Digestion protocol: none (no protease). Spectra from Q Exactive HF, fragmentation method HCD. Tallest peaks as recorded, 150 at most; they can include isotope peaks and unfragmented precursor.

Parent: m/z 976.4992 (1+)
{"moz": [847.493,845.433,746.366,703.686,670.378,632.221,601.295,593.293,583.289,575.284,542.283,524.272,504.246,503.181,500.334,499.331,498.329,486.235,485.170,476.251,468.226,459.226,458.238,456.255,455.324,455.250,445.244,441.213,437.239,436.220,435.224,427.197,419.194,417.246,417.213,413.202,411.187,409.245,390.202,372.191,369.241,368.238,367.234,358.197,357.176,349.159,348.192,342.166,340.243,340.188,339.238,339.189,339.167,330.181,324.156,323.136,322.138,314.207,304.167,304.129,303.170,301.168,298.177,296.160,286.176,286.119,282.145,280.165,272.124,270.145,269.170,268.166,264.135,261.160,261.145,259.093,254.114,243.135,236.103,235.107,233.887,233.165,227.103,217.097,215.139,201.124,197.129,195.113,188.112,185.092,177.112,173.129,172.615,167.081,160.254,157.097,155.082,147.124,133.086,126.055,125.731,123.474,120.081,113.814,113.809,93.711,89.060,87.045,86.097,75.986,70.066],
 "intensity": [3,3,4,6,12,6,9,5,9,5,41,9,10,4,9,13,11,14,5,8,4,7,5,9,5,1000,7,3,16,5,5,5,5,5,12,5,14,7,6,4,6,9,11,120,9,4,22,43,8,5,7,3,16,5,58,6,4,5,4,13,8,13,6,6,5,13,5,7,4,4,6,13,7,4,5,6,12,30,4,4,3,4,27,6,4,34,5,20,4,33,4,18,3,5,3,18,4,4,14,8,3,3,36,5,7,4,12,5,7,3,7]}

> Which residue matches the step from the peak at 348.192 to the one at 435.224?
Difference 87.032, in line with serine (S) (residue mass 87.032).

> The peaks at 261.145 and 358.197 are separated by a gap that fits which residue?
Difference 97.052, in line with proline (P) (residue mass 97.053).

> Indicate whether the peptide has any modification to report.
None.

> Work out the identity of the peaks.
261.145  y2 +EI
358.197  y3 +P
455.250  y4 +P
542.283  y5 +S
201.124  b2 +SL
348.192  b3 +F
435.224  b4 +S
243.135  y2-H2O
340.188  y3-H2O
437.239  y4-H2O
524.272  y5-H2O
417.213  b4-H2O
504.246  b5-H2O
601.295  b6-H2O
173.129  a2
157.097  int. SP-CO
167.081  int. SP-H2O
185.092  int. SP
195.113  int. PP
217.097  int. FS-H2O
227.103  int. PE
233.165  int. LF-CO
235.107  int. FS
254.114  int. SSP-H2O
261.160  int. LF
264.135  int. SPP-H2O
272.124  int. SSP
282.145  int. SPP
304.129  int. FSS-H2O
322.138  int. FSS
324.156  int. PPE
411.187  int. SPPE
419.194  int. FSSP
70.066  Imm-P
86.097  Imm-L/I
120.081  Imm-F
456.255  y4+i

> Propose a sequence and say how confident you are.
SLFSSPPEI
Certainty: near certain
Also possible: none

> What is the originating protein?
Syntaxin-binding protein 4 (STXBP4, Q6ZWJ1), residues 138 to 146.

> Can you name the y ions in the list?
y2, y3, y4 and y5.

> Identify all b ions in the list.
b2, b3 and b4.